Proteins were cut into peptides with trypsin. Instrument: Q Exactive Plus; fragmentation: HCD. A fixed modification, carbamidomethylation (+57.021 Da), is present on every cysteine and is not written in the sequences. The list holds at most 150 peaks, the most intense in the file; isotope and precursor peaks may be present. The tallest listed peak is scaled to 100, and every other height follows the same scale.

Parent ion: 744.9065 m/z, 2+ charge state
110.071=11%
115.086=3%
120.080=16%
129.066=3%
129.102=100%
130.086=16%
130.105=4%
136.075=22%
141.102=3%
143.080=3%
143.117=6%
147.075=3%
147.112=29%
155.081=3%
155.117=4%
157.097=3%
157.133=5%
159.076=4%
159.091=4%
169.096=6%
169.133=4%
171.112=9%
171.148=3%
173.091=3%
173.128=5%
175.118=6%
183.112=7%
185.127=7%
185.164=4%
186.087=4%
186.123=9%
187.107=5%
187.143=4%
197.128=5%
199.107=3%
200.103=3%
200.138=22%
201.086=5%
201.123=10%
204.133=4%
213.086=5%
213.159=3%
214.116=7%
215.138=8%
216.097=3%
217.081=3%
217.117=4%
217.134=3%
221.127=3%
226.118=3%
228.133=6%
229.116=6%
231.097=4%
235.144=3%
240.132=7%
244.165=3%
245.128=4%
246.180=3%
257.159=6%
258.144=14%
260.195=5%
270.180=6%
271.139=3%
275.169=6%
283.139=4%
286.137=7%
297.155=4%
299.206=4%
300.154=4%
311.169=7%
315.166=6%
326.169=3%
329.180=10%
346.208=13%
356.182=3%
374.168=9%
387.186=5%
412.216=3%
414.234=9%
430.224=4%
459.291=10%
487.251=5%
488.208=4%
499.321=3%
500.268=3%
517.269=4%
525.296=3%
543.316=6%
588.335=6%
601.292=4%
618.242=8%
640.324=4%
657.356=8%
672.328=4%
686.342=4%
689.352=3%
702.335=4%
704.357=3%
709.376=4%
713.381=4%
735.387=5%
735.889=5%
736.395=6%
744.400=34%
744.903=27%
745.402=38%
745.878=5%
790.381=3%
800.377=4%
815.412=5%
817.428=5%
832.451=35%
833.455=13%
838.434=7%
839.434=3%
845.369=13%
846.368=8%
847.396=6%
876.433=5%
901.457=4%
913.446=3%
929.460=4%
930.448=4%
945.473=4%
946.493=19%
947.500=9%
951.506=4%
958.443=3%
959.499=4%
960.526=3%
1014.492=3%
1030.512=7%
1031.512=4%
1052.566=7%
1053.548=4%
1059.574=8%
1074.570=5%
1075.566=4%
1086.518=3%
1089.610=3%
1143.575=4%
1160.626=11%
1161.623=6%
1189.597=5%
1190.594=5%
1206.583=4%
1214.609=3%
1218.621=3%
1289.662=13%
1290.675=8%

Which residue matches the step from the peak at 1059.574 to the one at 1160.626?
Observed 101.052, residue mass 101.048, matched to threonine (T).

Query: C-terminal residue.
Lysine, K.

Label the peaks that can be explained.
147.112 [y1 +K], 275.169 [y2 +Q], 346.208 [y3 +A], 459.291 [y4 +I], 588.335 [y5 +E], 832.451 [y7 +PF], 946.493 [y8 +N], 1059.574 [y9 +L], 1160.626 [y10 +T], 1289.662 [y11 +E], 709.376 [y12^2 +K], 200.138 [b2 +AK], 329.180 [b3 +E], 430.224 [b4 +T], 543.316 [b5 +L], 657.356 [b6 +N], 1030.512 [b9 +PFE], 129.102 [y1-H2O], 130.086 [y1-NH3], 257.159 [y2-H2O], 258.144 [y2-NH3], 815.412 [y7-NH3], 929.460 [y8-NH3], 183.112 [b2-NH3], 311.169 [b3-H2O], 412.216 [b4-H2O], 525.296 [b5-H2O], 640.324 [b6-NH3], 736.395 [precursor-NH3^2], 744.903 [precursor^2], 374.168 [internal PFE], 487.251 [internal PFEI], 488.208 [internal NPFE], 686.342 [internal PFEIAQ], 120.080 [F immonium], 130.105 [y1-H2O 13C], 745.402 [precursor^2 13C], 833.455 [y7 13C], 947.500 [y8 13C], 1031.512 [b9 13C], 1161.623 [y10 13C], 1290.675 [y11 13C]

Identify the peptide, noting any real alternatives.
AKETLNPFEIAQK (99%)

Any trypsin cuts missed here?
1, C-terminal to K2.

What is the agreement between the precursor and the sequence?
The calculated m/z comes out at 744.9065, for an error of 0.0 ppm.